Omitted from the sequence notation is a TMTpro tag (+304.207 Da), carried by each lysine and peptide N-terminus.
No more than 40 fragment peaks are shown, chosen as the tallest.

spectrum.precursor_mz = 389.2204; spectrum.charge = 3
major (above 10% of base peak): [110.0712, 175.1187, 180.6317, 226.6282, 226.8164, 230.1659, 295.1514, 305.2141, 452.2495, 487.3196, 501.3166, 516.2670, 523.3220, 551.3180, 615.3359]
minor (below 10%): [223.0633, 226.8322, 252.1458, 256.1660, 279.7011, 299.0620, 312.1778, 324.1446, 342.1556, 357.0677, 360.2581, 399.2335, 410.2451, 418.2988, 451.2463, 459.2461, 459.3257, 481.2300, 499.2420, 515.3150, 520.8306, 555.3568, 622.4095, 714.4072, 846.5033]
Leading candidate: M(+15.99)VVGFHR
How sure: 99%
Also possible: n/a
Mods: oxidation on M1
Chemical formula: C46[13C]7H85N13[15N]2O12S
Precursor mass error: -0.4 ppm
Backbone bonds with an ion: 6 of 6
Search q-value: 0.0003
From protein: Carbonic anhydrase (cah, Q6MKW8)
Organism: Bdellovibrio bacteriovorus
Measured neutral mass: 1164.639 Da
Annotation: imm H at 110.0712, y1+ at 175.1187, internal VVG at 256.1660, y2-NH3+ at 295.1514, intact tag at 305.2141, y2+ at 312.1778, internal GFH at 342.1556, b1+ at 452.2495, y3+ at 459.2461, b2-CH4SO+ at 487.3196, y4-NH3+ at 499.2420, y4+ at 516.2670, a2+ at 523.3220, b2+ at 551.3180, y5+ at 615.3359, y6+ at 714.4072

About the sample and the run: In terms of species, the sample is from Bdellovibrio bacteriovorus HD100. The study measures the proteome of the predatory bacterium Bdellovibrio bacteriovorus HD100 across its whole predatory life cycle on Escherichia coli K-12 MG1655 prey, sampling from 15 min to 7 h after mixing, plus attack-phase predator and prey-only controls. Each biological replicate (five in total) was TMTpro 18-plex labelled with a pooled reference, then fractionated at high pH before LC-MS/MS. Sample conditions: strain: HD100 and K-12 MG1655; material: cell pellet; genotype: wild type; medium: Ca/HEPES buffer. For digestion, trypsin was used. Data acquired on Orbitrap Fusion Lumos.